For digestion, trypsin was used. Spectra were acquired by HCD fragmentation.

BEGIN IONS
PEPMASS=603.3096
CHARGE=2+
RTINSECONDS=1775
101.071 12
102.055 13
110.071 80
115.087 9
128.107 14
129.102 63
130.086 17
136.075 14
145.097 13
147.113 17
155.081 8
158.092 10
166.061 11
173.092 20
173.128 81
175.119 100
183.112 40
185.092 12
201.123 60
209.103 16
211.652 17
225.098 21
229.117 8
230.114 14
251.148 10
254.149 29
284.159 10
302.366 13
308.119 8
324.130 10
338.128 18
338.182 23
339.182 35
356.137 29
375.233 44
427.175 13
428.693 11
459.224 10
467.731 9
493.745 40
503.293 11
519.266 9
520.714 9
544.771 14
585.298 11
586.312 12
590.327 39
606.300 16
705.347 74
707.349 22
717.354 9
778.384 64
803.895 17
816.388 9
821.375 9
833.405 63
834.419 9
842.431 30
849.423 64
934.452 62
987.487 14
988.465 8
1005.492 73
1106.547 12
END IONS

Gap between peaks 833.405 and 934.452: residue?
The step is 101.047; threonine (T) has residue mass 101.048 and matches it.

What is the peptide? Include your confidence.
{"VTATQDSTNLR": "99%"}

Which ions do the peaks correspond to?
101.071 is Q immonium, 145.097 is internal TA-CO, 155.081 is internal TA-H2O, 158.092 is y1-NH3+, 173.092 is internal TA, 173.128 is a2+, 175.119 is y1+, 183.112 is b2-H2O+, 201.123 is b2+, 230.114 is internal TQ, 254.149 is b3-H2O+, 459.224 is y8-NH3++, 467.731 is y8++, 503.293 is y4+, 544.771 is y10-H2O++, 590.327 is y5+, 705.347 is y6+, 816.388 is y7-NH3+, 833.405 is y7+, 834.419 is y7+ isotope, 934.452 is y8+, 987.487 is y9-H2O+, 988.465 is y9-NH3+, 1005.492 is y9+, 1106.547 is y10+